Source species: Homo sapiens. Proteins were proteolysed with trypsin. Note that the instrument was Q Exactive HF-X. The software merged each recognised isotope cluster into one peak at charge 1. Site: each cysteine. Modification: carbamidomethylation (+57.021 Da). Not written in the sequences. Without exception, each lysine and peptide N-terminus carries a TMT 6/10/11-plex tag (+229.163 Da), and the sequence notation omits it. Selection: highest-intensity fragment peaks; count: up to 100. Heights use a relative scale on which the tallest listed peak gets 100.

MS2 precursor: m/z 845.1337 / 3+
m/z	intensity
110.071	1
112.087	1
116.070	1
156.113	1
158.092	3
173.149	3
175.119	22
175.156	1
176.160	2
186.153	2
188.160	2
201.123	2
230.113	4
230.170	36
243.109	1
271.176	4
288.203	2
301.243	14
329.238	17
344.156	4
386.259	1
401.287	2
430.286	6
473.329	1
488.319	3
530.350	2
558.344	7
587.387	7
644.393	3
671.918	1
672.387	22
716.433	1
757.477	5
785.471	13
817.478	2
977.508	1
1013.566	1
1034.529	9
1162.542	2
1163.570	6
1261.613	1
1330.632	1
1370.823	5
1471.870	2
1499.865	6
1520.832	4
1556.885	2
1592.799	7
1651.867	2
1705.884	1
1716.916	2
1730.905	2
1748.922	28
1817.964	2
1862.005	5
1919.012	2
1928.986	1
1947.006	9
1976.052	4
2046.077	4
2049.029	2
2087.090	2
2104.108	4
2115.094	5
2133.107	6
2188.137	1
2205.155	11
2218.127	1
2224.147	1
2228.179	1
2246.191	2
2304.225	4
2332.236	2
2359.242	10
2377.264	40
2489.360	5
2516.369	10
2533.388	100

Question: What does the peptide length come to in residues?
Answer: Its length is 18 residues.

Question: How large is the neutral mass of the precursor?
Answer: 2532.379 Da, calculated as (m/z − 1.00728) × 3.

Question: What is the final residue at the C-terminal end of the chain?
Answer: Arginine, symbol R.

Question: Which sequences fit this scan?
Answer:
1) VTQNLPMKEGCTEVSLLR | confident

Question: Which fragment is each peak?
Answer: 112.087 (imm(R-NH3)), 158.092 (y1-NH3), 175.119 (y1), 201.123 (int. SL), 230.113 (int. TQ), 230.170 (tag ion), 243.109 (int. QN), 271.176 (y2-NH3), 288.203 (y2), 301.243 (a1), 329.238 (b1), 344.156 (int. TQN), 401.287 (y3), 430.286 (b2), 488.319 (y4), 530.350 (a3), 558.344 (b3), 587.387 (y5), 644.393 (a4), 672.387 (b4), 716.433 (y6), 757.477 (a5), 785.471 (b5), 817.478 (y7), 977.508 (y8), 1013.566 (b7), 1034.529 (y9), 1163.570 (y10), 1370.823 (b8), 1471.870 (a9), 1499.865 (b9), 1520.832 (y11), 1556.885 (b10), 1651.867 (y12), 1716.916 (b11), 1730.905 (y13-H2O), 1748.922 (y13), 1817.964 (b12), 1862.005 (y14), 1919.012 (a13), 1928.986 (b13-H2O), 1947.006 (b13), 1976.052 (y15), 2046.077 (b14), 2087.090 (y16-NH3), 2104.108 (y16), 2115.094 (b15-H2O), 2133.107 (b15), 2188.137 (y17-NH3), 2205.155 (y17), 2228.179 (b16-H2O), 2246.191 (b16), 2533.388 (p)

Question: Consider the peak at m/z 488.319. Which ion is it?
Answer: At m/z 488.319 the ion is y4, which denotes the last 4 residues (SLLR), charge 1+.

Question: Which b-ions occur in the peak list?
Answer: b1, b2, b3, b4, b5, b7, b8, b9, b10, b11, b12, b13, b14, b15 and b16.

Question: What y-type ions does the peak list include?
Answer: y1, y2, y3, y4, y5, y6, y7, y8, y9, y10, y11, y12, y13, y14, y15, y16 and y17.

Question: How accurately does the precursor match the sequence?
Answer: The calculated m/z is 845.1343, so the error is -0.7 ppm.